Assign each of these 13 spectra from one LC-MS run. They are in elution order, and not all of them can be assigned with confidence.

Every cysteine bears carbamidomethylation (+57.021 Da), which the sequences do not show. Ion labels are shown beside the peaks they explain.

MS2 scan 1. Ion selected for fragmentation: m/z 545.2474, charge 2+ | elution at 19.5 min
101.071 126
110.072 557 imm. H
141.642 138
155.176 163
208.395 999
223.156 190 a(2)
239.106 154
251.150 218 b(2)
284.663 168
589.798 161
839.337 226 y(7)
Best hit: HLGSEEMMR 0.60; something unlisted 0.40

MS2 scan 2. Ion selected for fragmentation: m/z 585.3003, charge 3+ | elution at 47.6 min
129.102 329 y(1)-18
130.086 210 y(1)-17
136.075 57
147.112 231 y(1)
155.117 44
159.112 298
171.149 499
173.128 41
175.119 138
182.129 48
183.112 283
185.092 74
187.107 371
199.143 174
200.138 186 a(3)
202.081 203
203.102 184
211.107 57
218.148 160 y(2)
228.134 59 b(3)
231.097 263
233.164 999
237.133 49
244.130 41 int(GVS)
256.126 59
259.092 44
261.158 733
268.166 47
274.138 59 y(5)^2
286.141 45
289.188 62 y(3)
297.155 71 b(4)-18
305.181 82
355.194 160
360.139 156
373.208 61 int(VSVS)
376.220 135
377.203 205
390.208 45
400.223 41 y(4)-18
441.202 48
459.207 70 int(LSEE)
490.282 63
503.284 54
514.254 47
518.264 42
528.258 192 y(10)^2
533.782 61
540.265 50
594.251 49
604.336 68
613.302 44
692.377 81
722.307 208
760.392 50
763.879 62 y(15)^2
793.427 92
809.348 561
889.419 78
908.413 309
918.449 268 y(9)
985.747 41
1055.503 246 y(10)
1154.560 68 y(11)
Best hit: AGVSVSVVHGNLSEEAAK 0.90
Error: -12.3 ppm | Matched intensity: 25%

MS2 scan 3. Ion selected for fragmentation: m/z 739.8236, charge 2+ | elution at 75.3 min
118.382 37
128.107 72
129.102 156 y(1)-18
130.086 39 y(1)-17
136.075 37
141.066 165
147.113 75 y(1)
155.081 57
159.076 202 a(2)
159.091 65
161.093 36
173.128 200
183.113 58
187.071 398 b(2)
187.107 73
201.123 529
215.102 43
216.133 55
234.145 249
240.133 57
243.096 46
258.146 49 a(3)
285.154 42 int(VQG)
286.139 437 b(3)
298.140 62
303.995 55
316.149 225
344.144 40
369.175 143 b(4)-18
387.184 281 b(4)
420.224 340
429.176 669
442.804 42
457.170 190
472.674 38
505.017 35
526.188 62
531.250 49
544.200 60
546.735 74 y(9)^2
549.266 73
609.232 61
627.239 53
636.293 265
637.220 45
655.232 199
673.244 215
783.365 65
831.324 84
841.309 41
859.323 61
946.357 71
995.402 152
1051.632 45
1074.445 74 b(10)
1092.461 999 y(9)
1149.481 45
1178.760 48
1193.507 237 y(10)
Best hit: DAVTENCVQGEEK 0.90
Error: -1.9 ppm | Matched intensity: 38%

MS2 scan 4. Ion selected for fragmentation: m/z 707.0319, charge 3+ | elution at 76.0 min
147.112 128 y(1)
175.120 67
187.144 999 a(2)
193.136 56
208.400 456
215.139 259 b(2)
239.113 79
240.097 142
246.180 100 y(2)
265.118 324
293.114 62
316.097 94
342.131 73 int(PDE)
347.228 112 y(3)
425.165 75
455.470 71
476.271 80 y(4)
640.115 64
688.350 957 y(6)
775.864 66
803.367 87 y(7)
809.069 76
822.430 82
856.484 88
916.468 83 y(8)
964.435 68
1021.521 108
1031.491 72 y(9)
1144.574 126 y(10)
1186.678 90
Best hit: TLQQQTFKIDIDPDETVK 0.99
Error: -5.0 ppm | Matched intensity: 60%

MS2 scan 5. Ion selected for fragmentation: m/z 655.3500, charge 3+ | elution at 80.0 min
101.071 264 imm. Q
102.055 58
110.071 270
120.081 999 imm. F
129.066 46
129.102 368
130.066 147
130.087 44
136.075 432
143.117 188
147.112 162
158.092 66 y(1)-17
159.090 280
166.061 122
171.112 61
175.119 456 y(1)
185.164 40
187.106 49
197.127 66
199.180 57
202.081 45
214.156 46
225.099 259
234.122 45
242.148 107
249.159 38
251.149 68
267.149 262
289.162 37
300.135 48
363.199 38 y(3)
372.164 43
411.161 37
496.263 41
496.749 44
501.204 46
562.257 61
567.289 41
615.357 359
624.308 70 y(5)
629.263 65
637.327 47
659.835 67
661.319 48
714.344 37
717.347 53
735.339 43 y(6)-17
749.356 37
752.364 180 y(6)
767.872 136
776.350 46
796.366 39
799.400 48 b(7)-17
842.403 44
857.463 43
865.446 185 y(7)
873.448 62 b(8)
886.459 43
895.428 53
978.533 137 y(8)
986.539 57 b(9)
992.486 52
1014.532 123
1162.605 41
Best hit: KLFNGQQGIIIQNFSTR 0.90
Error: -18.2 ppm | Matched intensity: 34%

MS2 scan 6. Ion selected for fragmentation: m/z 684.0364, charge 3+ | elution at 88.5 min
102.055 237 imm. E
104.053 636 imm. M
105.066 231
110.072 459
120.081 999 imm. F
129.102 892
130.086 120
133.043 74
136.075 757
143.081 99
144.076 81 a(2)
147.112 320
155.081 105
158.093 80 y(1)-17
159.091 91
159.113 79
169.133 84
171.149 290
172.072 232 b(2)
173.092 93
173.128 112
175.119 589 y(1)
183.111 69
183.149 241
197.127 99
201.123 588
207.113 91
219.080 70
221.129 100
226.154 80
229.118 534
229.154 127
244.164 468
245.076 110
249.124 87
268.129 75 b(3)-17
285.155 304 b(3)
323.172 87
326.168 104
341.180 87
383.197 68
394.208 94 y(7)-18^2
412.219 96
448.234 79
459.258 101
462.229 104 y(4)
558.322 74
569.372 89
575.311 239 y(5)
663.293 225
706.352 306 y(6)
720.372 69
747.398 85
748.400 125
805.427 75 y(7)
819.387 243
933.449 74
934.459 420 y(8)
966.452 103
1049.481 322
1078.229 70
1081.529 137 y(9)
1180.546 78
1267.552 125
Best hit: NGIIKTDKVFEVMLATDR 0.99
Error: -2.7 ppm | Matched intensity: 34%

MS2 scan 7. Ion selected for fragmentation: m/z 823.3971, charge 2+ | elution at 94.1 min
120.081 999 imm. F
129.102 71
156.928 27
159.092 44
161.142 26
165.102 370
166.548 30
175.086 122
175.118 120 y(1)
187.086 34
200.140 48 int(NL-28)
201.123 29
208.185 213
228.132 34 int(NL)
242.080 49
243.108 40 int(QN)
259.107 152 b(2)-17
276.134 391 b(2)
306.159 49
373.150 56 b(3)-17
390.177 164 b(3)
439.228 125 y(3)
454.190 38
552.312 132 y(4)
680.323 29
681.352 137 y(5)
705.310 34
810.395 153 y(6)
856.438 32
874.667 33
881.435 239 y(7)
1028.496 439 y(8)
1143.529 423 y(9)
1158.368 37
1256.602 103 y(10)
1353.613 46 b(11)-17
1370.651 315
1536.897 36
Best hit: FQNLDFAEEIYTR 0.99
Error: +0.8 ppm | Matched intensity: 70%

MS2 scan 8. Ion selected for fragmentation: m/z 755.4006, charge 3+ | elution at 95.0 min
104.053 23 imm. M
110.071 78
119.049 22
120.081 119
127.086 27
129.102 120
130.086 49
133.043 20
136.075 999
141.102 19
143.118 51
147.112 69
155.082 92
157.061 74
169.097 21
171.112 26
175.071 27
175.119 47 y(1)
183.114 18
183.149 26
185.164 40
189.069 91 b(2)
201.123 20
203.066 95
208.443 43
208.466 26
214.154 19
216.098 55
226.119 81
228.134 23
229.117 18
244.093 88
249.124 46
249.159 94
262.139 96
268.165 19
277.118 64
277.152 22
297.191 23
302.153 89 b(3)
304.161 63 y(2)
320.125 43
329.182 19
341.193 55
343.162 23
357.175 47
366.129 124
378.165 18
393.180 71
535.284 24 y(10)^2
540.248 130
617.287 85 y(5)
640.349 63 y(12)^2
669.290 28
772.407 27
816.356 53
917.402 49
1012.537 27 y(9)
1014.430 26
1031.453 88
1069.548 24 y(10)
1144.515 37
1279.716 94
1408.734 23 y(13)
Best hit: MGLVDQLVEPLGPGLKPSEER 0.90
Error: -3.6 ppm | Matched intensity: 13%

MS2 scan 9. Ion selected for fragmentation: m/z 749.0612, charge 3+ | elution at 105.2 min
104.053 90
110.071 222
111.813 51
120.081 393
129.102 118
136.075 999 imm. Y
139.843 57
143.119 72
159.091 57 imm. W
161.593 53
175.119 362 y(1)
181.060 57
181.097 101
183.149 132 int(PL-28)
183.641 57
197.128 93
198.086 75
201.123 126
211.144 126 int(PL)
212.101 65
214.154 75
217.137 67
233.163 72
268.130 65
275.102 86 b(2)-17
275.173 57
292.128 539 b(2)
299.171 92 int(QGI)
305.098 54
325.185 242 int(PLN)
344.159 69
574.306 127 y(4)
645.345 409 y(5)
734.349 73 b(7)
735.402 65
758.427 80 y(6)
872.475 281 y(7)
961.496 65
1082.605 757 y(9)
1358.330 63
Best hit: YQVSAQGIQSTPLNLAVNWR 0.90
Error: -1.5 ppm | Matched intensity: 66%

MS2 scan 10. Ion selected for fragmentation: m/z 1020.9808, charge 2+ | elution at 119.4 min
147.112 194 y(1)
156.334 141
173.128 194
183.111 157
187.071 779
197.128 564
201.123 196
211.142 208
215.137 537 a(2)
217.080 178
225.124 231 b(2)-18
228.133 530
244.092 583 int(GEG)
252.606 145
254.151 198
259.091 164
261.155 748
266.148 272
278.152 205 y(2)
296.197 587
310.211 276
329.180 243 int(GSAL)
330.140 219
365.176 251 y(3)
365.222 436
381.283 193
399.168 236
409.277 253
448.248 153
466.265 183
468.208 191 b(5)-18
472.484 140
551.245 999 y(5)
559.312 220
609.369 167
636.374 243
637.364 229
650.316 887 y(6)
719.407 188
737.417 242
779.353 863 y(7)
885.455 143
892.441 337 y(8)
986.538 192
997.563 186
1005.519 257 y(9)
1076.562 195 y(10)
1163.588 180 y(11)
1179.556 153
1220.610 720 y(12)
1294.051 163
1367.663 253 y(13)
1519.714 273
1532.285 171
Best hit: ELGEGSTFGSALIEVGESMK 0.90
Error: -12.3 ppm | Matched intensity: 42%

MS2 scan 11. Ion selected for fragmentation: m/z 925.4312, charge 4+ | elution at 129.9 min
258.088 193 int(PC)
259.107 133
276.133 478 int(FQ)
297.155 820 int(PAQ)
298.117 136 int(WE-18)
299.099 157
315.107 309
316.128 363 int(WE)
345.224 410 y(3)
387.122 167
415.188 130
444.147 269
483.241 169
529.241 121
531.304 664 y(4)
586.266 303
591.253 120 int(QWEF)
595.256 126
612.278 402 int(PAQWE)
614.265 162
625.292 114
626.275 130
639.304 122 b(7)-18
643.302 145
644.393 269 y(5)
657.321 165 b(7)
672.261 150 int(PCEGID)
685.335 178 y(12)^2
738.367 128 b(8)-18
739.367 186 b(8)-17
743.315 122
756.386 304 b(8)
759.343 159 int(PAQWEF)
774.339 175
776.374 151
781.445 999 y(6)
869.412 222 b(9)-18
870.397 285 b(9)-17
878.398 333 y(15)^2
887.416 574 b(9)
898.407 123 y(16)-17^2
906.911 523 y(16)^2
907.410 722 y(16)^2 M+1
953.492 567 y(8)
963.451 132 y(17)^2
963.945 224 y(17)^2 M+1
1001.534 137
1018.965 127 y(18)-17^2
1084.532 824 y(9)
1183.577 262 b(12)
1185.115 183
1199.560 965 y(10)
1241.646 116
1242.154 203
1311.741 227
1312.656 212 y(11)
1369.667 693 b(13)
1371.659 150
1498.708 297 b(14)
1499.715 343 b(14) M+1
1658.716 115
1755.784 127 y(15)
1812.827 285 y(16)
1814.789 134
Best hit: IAGTNAEVMPAQWEFQIGPCEGIDMGDHLWVAR 0.99
Error: -4.3 ppm | Matched intensity: 77%

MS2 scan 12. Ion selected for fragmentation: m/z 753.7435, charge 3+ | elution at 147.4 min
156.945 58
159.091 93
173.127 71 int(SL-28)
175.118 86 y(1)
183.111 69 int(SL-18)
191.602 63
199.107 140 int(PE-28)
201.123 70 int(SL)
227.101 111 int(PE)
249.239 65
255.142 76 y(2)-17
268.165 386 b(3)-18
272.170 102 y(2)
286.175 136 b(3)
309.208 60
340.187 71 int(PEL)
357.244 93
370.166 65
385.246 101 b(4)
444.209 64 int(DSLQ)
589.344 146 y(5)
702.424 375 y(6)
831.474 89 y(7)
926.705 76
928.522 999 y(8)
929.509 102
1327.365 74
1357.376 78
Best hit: ATLVLDSLQDFQPELFGLPR 0.90
Error: +6.2 ppm | Matched intensity: 79%

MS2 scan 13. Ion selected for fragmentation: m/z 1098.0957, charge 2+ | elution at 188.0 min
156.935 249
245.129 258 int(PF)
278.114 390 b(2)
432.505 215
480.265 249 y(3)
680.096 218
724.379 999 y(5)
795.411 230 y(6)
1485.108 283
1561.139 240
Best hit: YNIGLNETLLGIVAPFWFK 0.60; something unlisted 0.40

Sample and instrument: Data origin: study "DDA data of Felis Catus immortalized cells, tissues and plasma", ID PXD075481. The biological source of the sample is Felis catus. Tissue homogenized in 8 M urea, reduced (TCEP), alkylated (iodoacetamide), trypsin digested, C18 cleaned; nanoLC DDA on Q Exactive HF, mostly 4 h gradients, three replicate runs per tissue. Sample details: material: brain tissue; health: healthy. Proteolytic enzyme: trypsin. Run on Q Exactive HF, fragmented with HCD.